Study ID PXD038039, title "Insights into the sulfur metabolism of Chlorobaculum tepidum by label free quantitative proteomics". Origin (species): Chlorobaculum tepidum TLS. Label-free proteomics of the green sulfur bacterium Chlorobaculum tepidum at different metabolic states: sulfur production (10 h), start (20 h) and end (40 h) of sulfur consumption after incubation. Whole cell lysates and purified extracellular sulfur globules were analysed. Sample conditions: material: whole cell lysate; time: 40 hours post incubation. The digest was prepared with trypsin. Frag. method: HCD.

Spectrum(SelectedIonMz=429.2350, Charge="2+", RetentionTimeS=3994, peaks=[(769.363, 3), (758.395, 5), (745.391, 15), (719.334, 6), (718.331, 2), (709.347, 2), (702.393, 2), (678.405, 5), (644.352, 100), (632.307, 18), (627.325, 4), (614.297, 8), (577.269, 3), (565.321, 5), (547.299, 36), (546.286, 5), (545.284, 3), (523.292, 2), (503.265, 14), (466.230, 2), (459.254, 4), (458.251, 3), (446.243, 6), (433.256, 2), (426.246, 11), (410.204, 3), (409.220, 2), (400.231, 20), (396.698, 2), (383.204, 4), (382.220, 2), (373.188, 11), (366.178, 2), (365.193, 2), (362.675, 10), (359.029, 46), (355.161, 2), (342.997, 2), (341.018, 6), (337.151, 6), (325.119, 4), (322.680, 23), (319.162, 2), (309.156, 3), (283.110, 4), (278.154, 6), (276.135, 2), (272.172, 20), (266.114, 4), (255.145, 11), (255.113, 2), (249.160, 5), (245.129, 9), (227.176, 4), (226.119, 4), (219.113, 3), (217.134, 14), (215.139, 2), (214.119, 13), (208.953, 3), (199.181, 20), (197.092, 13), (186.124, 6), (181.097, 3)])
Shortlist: {"VNPFQPR": "secure, 99%"}
Mods: none
Precursor mass error: -0.1 ppm
Bond coverage: 5 of 6
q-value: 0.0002
Source protein: Partitioning protein, ParB family (CT1851, Q8KBD7)
Neutral mass: 856.455 Da
Order not shown by the fragments: P6-R7
Annotated peaks: a2 at 186.124, b2-NH3 at 197.092, b2 at 214.119, PF-CO internal at 217.134, QP internal at 226.119, PF internal at 245.129, y2-NH3 at 255.145, y2 at 272.172, FQ internal at 276.135, y5^2+ at 322.680, PFQ internal at 373.188, y3-H2O at 382.220, y3-NH3 at 383.204, y3 at 400.231, y4 at 547.299, y5-NH3 at 627.325, y5 at 644.352, y6 at 758.395
Probable co-eluting peptide: ILEGPAMK, 2+, precursor 429.74. Ions: b2 at 227.176, y2 at 278.154, y4 at 446.243, y5 at 503.265, y6 at 632.307, y7 at 745.391